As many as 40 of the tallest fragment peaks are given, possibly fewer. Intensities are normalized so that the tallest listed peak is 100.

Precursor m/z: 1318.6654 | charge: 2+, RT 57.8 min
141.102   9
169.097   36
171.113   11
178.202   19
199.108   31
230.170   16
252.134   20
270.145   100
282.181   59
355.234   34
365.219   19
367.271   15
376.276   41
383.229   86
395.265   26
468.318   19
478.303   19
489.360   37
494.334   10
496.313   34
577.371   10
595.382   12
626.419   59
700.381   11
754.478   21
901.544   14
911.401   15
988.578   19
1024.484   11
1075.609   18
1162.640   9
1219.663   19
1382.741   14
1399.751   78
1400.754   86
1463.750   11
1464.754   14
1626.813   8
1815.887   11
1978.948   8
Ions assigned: y1 = 376.276, y2 = 489.360, y3 = 626.419, y4 = 754.478, y5 = 901.544, y6 = 988.578, y7 = 1075.609, y8 = 1162.640, y9 = 1219.663, y11 = 1463.750, b2 = 199.108, b3 = 270.145, b4 = 383.229, b5 = 496.313, b6 = 595.382, y11-64 = 1399.751, b3-18 = 252.134, b4-18 = 365.219, b5-18 = 478.303, b6-18 = 577.371, a2 = 171.113, a4 = 355.234, a5 = 468.318, PA-28 internal = 141.102, PA internal = 169.097, PAL internal = 282.181, PALI internal = 395.265, PALIV internal = 494.334, tag ion = 230.170, y11-64 13C = 1400.754, y11 13C = 1464.754
Suggested sequence: TPALIVYGDQDPM[Oxidation]GSSSFQHLK[TMT6plex]
Match probability: 95%
Theoretical neutral mass: 2635.3155 Da
Matched intensity: 90%
Backbone bonds with an ion: 15 of 21
Protein's organism: Mus musculus

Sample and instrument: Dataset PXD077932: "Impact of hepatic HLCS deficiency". The sample material stems from Mus musculus. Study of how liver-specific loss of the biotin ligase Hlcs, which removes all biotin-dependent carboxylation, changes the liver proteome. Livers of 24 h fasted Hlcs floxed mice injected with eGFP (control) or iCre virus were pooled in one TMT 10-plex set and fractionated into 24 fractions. The sample: run type: fraction series; material: liver; genotype: Hlcs floxed; time: 24 h fasted; tmt mix: eGFP-injected control and iCre-injected Hlcs liver knockout; fraction: 13. The proteins underwent trypsin digestion. Spectra were recorded on Orbitrap Fusion Lumos using HCD fragmentation.